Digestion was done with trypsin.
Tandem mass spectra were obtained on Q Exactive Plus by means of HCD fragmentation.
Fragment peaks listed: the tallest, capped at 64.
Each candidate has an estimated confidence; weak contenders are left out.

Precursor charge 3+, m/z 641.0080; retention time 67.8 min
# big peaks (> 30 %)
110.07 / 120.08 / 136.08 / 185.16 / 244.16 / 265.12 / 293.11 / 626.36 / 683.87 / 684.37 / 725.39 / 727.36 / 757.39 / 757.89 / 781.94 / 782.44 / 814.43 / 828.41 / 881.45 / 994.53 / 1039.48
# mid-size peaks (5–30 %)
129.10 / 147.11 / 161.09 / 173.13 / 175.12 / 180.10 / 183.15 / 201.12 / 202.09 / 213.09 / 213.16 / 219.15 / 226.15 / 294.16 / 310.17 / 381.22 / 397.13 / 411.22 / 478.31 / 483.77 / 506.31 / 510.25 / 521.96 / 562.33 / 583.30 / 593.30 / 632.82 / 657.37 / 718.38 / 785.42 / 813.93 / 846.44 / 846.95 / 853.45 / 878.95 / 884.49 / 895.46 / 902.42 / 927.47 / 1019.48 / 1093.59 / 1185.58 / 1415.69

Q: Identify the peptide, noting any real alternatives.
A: VLVGHPDYLVTSGTATYK
Estimated confidence: near certain
Also possible: none in contention

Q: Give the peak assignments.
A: y1 = 147.11, y2 = 310.17, y3 = 411.22, y5 = 583.30, y7 = 727.36, y8 = 828.41, y9 = 927.47, y13 = 1415.69, b2 = 213.16, b5 = 506.31, b7 = 718.38, b8 = 881.45, b9 = 994.53, b10 = 1093.59, y1-H2O = 129.10, b17-H2O²⁺ = 878.95, a2 = 185.16, a5 = 478.31, a8 = 853.45, internal VGH = 294.16, imm H = 110.07, imm Y = 136.08

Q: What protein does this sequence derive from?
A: ABC transporter domain-containing protein (AXG93_638s1440, A0A176W6Z8), residues 156 to 173.

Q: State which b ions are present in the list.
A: b2, b5, b7, b8, b9 and b10.